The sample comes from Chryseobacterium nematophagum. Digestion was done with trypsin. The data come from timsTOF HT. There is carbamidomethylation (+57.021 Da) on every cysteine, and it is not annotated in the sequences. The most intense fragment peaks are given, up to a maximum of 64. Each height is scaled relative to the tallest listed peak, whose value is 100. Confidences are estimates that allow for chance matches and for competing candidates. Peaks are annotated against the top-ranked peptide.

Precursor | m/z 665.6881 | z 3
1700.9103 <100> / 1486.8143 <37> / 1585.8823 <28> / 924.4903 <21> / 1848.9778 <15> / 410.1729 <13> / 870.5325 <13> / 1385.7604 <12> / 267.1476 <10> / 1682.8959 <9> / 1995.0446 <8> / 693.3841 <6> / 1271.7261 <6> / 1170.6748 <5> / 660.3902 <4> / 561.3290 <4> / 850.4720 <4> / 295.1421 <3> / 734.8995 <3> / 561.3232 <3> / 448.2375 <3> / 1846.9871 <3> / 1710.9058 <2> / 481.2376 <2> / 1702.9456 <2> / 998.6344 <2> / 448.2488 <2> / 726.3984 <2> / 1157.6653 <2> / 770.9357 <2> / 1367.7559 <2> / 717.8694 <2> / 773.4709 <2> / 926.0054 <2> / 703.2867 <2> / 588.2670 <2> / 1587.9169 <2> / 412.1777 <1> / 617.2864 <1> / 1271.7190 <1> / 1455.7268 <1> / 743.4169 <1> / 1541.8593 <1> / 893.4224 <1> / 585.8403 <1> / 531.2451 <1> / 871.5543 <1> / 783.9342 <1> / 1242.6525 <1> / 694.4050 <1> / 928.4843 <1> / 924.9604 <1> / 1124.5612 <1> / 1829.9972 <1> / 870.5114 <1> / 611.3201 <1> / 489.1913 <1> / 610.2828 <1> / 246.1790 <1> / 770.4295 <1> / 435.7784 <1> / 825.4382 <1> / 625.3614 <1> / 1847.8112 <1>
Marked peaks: [(246.1790, "y2"), (267.1476, "a2"), (295.1421, "b2"), (410.1729, "b3"), (448.2375, "y4"), (561.3232, "y5"), (585.8403, "y11(2+)"), (610.2828, "b5"), (660.3902, "y6"), (693.3841, "y13(2+)"), (717.8694, "b13(2+)"), (734.8995, "y14-18(2+)"), (773.4709, "y7"), (870.5325, "y8"), (924.4903, "y17(2+)"), (924.9604, "b17(2+)"), (998.6344, "y9"), (1170.6748, "y11"), (1271.7190, "y12"), (1367.7559, "y13-18"), (1385.7604, "y13"), (1486.8143, "y14"), (1585.8823, "y15"), (1682.8959, "y16-18"), (1700.9103, "y16"), (1829.9972, "y17-18"), (1995.0446, "prec")]
Proposed peptides:
1. FFN(+0.98)VTNTGDKPLVLSN(+0.98)VK: 98%
Mass error: +3.2 ppm; Measured neutral mass: 1994.042 Da; Residues whose order the peaks leave open: G8-D9, S15-N16